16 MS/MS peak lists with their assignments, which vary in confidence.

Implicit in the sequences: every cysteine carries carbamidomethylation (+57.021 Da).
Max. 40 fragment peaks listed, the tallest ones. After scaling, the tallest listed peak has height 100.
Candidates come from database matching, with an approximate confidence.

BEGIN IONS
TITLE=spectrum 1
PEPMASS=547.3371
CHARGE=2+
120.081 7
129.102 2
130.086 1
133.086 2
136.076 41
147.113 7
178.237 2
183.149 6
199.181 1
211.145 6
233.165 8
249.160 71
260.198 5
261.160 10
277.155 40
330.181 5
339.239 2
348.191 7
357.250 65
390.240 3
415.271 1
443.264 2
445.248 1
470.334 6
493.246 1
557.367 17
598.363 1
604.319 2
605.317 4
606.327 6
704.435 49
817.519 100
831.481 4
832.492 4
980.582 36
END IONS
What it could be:
#1 IYLFSLPIK [0.99]
Modified residues: none
Chemical formula: C56H88N10O12
Precursor error: +1.2 ppm
Bonds covered: 8 of 8
Termini: one end was not made by the enzyme
Peak labels: F immonium = 120.081, y1-H2O = 129.102, y1-NH3 = 130.086, Y immonium = 136.076, y1 = 147.113, int LP-CO = 183.149, int LP = 211.145, int LF-CO = 233.165, a2 = 249.160, y2 = 260.198, int LF = 261.160, b2 = 277.155, int LFS-H2O = 330.181, y3-H2O = 339.239, int LFS = 348.191, y3 = 357.250, b3 = 390.240, int FSLP = 445.248, y4 = 470.334, y5 = 557.367, b5-H2O = 606.327, y6 = 704.435, y7 = 817.519, y8 = 980.582

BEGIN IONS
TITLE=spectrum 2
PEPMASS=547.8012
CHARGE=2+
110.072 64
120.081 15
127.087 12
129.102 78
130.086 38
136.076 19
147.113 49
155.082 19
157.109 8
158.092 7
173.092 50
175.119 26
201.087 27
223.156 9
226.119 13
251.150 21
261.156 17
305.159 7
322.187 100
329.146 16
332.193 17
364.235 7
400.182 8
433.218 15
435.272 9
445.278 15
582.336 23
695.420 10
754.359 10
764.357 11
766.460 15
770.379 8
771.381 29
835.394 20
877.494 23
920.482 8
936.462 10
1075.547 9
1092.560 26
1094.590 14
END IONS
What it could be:
#1 AEQALHLANK [0.99]
Modified residues: none
Chemical formula: C47H79N15O15
Precursor error: -0.1 ppm
Bonds covered: 8 of 9
Termini: one end was not made by the enzyme
Peak labels: H immonium = 110.072, y1-H2O = 129.102, y1-NH3 = 130.086, y1 = 147.113, a2 = 173.092, b2 = 201.087, int LH-CO = 223.156, int LH = 251.150, y2 = 261.156, int ALH = 322.187, b3 = 329.146, y3 = 332.193, int LHL = 364.235, b4 = 400.182, int ALHL = 435.272, y4 = 445.278, y5 = 582.336, y6 = 695.420, y7 = 766.460, y8-NH3 = 877.494, p = 1094.590

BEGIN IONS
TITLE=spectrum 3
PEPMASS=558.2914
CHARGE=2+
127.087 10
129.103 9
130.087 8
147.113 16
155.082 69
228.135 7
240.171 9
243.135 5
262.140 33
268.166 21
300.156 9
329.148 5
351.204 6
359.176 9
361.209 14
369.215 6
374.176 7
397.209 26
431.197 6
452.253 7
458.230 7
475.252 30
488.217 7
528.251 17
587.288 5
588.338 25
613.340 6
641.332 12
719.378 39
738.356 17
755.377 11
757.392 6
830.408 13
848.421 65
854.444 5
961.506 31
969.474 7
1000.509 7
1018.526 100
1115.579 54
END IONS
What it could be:
#1 PGIEMLNVDK [0.99]
Modified residues: none
Chemical formula: C48H82N12O16S
Precursor error: -0.9 ppm
Bonds covered: 9 of 9
Termini: one end was not made by the enzyme
Peak labels: a2 = 127.087, y1-H2O = 129.103, y1-NH3 = 130.087, y1 = 147.113, b2 = 155.082, int LN = 228.135, a3 = 240.171, int IE = 243.135, y2 = 262.140, b3 = 268.166, int GIE = 300.156, int NVD = 329.148, int MLN = 359.176, y3 = 361.209, a4 = 369.215, int IEM = 374.176, b4 = 397.209, int GIEM = 431.197, y4-NH3 = 458.230, y4 = 475.252, int EMLN = 488.217, b5 = 528.251, y5 = 588.338, a6 = 613.340, b6 = 641.332, y6 = 719.378, b7-NH3 = 738.356, b7 = 755.377, y7-H2O = 830.408, y7 = 848.421, b8 = 854.444, y8 = 961.506, b9 = 969.474, y9-H2O = 1000.509, y9 = 1018.526, p = 1115.579

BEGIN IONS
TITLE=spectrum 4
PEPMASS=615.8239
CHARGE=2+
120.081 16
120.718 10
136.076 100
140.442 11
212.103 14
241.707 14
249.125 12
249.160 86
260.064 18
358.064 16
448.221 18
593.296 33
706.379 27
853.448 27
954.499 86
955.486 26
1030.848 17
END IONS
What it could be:
#1 LYTFIEW(diox)VK [0.85]
#2 something else [0.15]
Modified residues: dioxidation on W7
Chemical formula: C61H87N11O16
Precursor error: +0.0 ppm
Bonds covered: 4 of 8
Peak labels: F immonium = 120.081, Y immonium = 136.076, int TF = 249.125, a2 = 249.160, y4 = 593.296, y5 = 706.379, y6 = 853.448, y7 = 954.499

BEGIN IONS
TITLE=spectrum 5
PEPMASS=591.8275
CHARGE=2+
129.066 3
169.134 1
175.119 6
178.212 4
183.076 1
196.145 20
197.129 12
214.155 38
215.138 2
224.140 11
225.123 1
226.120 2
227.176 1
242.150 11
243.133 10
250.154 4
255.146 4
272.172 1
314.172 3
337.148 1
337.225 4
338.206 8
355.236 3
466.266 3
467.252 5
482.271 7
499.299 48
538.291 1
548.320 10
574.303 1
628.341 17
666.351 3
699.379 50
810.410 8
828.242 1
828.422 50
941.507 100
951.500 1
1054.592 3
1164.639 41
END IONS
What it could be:
#1 QILEAEPQVR [0.99]
Modified residues: none
Chemical formula: C51H87N15O17
Precursor error: +0.0 ppm
Bonds covered: 7 of 9
Termini: one end was not made by the enzyme
Peak labels: y1 = 175.119, a2 = 214.155, int LE-CO = 215.138, b2-H2O = 224.140, b2-NH3 = 225.123, int PQ = 226.120, int IL = 227.176, b2 = 242.150, int LE = 243.133, int LEA = 314.172, b3-H2O = 337.225, b3-NH3 = 338.206, b3 = 355.236, b4-H2O = 466.266, b4-NH3 = 467.252, y4-NH3 = 482.271, y4 = 499.299, b5-NH3 = 538.291, y5 = 628.341, b6-H2O = 666.351, y6 = 699.379, y7-H2O = 810.410, y7 = 828.422, y8 = 941.507, y9 = 1054.592

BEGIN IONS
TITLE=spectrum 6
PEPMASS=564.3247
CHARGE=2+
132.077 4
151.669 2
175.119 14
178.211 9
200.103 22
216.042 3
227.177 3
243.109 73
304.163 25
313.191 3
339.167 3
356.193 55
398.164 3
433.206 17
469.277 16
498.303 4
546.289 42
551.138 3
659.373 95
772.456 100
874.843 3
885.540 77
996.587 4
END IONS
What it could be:
#1 (carb)-AQLLLLEER [0.90]
Modified residues: carbamylation on the N-terminus
Chemical formula: C49H86N14O16
Precursor error: +0.2 ppm
Bonds covered: 7 of 8
Peak labels: y1 = 175.119, int LL = 227.177, b2 = 243.109, y2 = 304.163, b3-NH3 = 339.167, b3 = 356.193, y3 = 433.206, b4 = 469.277, y8-H2O²⁺ = 498.303, y4 = 546.289, y5 = 659.373, y6 = 772.456, y7 = 885.540

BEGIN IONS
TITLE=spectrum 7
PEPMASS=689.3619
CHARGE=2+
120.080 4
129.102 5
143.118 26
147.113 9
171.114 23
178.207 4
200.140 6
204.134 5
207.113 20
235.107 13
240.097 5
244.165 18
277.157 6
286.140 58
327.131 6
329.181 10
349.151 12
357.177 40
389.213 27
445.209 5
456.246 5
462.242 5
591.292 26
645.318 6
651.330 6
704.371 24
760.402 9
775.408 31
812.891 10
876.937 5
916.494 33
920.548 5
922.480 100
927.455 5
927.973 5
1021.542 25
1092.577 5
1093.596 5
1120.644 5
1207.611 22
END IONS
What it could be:
#1 AVDAVFALW(ox)GQGK [0.90]
Modified residues: oxidation on W9
Chemical formula: C64H96N16O18
Precursor error: +0.3 ppm
Bonds covered: 10 of 12
Peak labels: F immonium = 120.080, y1-H2O = 129.102, a2 = 143.118, y1 = 147.113, b2 = 171.114, y2 = 204.134, b3 = 286.140, a4 = 329.181, b4 = 357.177, y4 = 389.213, b5 = 456.246, y5 = 591.292, y6 = 704.371, y7 = 775.408, y8 = 922.480, y9 = 1021.542, y10 = 1092.577, y11 = 1207.611

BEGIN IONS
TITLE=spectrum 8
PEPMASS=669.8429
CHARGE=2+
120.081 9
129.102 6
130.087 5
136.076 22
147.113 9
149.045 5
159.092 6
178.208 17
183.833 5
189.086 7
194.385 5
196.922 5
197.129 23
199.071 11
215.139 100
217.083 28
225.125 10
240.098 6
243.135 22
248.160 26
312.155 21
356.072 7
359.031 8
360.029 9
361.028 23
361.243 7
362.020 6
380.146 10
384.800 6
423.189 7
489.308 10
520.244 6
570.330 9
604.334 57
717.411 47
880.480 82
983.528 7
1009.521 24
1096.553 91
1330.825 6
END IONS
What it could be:
#1 ELSEYIN(deam)QITK [0.95]
Modified residues: deamidation on N7
Chemical formula: C59H95N13O22
Precursor error: -0.2 ppm
Bonds covered: 9 of 10
Peak labels: y1-H2O = 129.102, y1-NH3 = 130.087, Y immonium = 136.076, y1 = 147.113, int SE-CO = 189.086, int SE-H2O = 199.071, a2 = 215.139, int SE = 217.083, b2-H2O = 225.125, b2 = 243.135, y2 = 248.160, b3-H2O = 312.155, y3 = 361.243, int SEY = 380.146, y4 = 489.308, int YIN(deam)Q = 520.244, y5 = 604.334, y6 = 717.411, y7 = 880.480, y8 = 1009.521, y9 = 1096.553

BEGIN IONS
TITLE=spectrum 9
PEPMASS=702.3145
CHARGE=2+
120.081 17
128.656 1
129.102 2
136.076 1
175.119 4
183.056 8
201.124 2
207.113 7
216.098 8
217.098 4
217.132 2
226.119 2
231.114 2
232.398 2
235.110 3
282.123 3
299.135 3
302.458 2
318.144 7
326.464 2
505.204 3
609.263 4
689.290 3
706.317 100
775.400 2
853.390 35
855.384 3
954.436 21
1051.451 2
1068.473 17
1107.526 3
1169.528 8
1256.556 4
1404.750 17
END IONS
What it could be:
#1 FSTNTFPSW(diox)ER [0.90]
Modified residues: dioxidation on W9
Chemical formula: C63H86N16O21
Precursor error: -0.6 ppm
Bonds covered: 8 of 10
Peak labels: F immonium = 120.081, y1 = 175.119, a2 = 207.113, int TN = 216.098, b2-H2O = 217.098, b2 = 235.110, b3-H2O = 318.144, y3-NH3 = 505.204, y4 = 609.263, y5-NH3 = 689.290, y5 = 706.317, y6 = 853.390, y7 = 954.436, y8-NH3 = 1051.451, y8 = 1068.473, y9 = 1169.528, y10 = 1256.556

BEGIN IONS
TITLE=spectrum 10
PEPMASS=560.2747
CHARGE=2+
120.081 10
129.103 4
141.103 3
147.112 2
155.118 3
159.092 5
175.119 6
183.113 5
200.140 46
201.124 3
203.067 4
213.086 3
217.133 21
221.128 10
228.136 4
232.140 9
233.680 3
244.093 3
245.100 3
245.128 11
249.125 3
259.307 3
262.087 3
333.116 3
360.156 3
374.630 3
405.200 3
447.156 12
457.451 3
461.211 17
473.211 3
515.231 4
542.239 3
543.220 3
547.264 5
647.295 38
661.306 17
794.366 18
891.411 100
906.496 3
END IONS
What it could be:
#1 NLPFWGGDGR at M+1 [0.99]
Modified residues: none
Chemical formula: C51H71N15O14
Bonds covered: 6 of 9
Peak labels: F immonium = 120.081, W immonium = 159.092, y1 = 175.119, a2 = 200.140, int PF-CO = 217.133, b2 = 228.136, y2 = 232.140, int PF = 245.128, y5 = 461.211, y6 = 647.295, y7 = 794.366, y8 = 891.411

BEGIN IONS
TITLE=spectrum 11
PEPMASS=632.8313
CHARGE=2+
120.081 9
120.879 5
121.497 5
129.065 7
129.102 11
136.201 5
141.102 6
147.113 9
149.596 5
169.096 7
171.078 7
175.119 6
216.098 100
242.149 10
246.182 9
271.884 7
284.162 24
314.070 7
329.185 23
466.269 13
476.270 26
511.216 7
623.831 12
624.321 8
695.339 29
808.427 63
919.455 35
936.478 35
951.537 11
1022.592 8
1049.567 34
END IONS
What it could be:
#1 TNIQLNN(deam)GYVK [0.90]
#2 TNIQLN(deam)NGYVK [0.05]
The peaks do not settle the modification site.
Modified residues: deamidation on N7
Chemical formula: C55H89N15O19
Precursor error: +1.7 ppm
Bonds covered: 7 of 10
Peak labels (top candidate): y1-H2O = 129.102, y1 = 147.113, b2 = 216.098, int IQ = 242.149, y2 = 246.182, b3 = 329.185, y4 = 466.269, p-H2O²⁺ = 623.831, p-NH3²⁺ = 624.321, y6 = 695.339, y7 = 808.427, y8-NH3 = 919.455, y8 = 936.478, y9 = 1049.567

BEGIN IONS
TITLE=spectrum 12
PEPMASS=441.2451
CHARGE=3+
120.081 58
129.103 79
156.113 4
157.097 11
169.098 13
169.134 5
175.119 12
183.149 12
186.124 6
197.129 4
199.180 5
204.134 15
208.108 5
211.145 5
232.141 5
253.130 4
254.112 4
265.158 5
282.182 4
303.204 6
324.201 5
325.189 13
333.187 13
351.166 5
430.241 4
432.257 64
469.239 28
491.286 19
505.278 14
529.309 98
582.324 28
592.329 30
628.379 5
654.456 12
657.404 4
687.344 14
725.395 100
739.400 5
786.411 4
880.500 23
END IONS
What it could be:
#1 DGKPAIFTSTVGK at M+1 [0.99]
Modified residues: none
Chemical formula: C59H97N15O19
Bonds covered: 6 of 12
Peak labels: F immonium = 120.081, y1-H2O = 129.103, y2-H2O = 186.124, y2 = 204.134, int PAI = 282.182, y3 = 303.204, b5 = 469.239, y5 = 491.286, b6 = 582.324, y6 = 592.329, y7 = 739.400

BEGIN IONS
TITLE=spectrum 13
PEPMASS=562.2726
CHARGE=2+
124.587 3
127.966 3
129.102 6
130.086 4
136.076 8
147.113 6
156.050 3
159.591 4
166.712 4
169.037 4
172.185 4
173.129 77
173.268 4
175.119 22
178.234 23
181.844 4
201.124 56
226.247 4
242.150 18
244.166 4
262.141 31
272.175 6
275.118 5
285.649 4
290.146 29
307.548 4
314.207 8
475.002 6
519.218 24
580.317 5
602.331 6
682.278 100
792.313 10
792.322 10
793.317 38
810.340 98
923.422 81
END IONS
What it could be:
#1 SLLQYNDDR [0.99]
Modified residues: none
Chemical formula: C47H74N14O18
Precursor error: +0.1 ppm
Bonds covered: 6 of 8
Termini: one end was not made by the enzyme
Peak labels: Y immonium = 136.076, a2 = 173.129, y1 = 175.119, b2 = 201.124, int LQ = 242.150, y2 = 290.146, b3 = 314.207, y4 = 519.218, y5 = 682.278, y6-H2O = 792.322, y6-NH3 = 793.317, y6 = 810.340, y7 = 923.422

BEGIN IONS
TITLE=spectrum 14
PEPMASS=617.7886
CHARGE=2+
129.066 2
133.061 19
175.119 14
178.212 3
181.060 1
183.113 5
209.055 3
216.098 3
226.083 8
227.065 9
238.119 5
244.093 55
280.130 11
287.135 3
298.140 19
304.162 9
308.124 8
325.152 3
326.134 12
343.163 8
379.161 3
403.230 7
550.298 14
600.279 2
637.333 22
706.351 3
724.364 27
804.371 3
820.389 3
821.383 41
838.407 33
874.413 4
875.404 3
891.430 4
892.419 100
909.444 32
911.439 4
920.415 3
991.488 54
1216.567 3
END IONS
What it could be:
#1 DQVAN(-nh3)SSFVER [0.35]
#2 something else [0.65]
Peak labels: y1 = 175.119, a2 = 216.098, b2-H2O = 226.083, b2-NH3 = 227.065, b2 = 244.093, y2-NH3 = 287.135, y2 = 304.162, b3-H2O = 325.152, b3-NH3 = 326.134, b3 = 343.163, y3 = 403.230, y4 = 550.298, y5 = 637.333, y6-H2O = 706.351, y6 = 724.364, y7 = 821.383, y8-H2O = 874.413, y8 = 892.419, y9 = 991.488

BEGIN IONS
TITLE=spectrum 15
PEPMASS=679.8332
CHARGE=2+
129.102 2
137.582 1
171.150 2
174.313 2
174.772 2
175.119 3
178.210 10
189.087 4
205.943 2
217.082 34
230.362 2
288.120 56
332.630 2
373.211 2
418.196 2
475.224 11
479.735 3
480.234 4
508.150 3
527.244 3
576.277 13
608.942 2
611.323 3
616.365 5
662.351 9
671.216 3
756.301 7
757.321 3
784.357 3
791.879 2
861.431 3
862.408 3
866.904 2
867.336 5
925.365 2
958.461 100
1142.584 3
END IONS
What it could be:
#1 SEAIPSYND(-h2o)GPVK [0.25]
#2 something else [0.75]
Peak labels: y1-H2O = 129.102, a2 = 189.087, b2 = 217.082, b3 = 288.120, y9²⁺ = 479.735, y9 = 958.461, y11 = 1142.584

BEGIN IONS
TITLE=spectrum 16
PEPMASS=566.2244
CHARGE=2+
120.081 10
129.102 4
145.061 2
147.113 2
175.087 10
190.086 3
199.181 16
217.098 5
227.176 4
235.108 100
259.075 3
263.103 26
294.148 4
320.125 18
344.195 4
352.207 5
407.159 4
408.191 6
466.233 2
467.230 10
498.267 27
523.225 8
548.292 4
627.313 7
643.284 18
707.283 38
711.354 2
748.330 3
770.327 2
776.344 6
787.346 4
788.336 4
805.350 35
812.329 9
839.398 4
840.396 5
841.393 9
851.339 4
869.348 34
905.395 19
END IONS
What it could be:
#1 DFGSW(ox)DNM(ox)K [0.90]
Modified residues: oxidation on W5 and oxidation on M8
Chemical formula: C48H66N12O18S
Precursor error: +0.3 ppm
Bonds covered: 7 of 8
Peak labels: F immonium = 120.081, y1-H2O = 129.102, int GS = 145.061, y1 = 147.113, a2 = 235.108, b2 = 263.103, y2 = 294.148, b3 = 320.125, y3-CH4SO = 344.195, b4 = 407.159, y3 = 408.191, y4 = 523.225, y5-H2O = 707.283, y6-CH4SO = 748.330, y7-CH4SO = 805.350, y6 = 812.329, y7-H2O = 851.339, y7 = 869.348

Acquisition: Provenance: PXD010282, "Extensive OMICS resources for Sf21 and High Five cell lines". Organisms in this study: Spodoptera frugiperda and Trichoplusia ni. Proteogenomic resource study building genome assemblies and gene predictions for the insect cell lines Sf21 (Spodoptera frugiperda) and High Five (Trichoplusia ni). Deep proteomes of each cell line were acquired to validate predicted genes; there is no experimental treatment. Protease used: trypsin. Peaks come from MaxQuant's processed lists, in which most multiply charged fragments are given as 1+.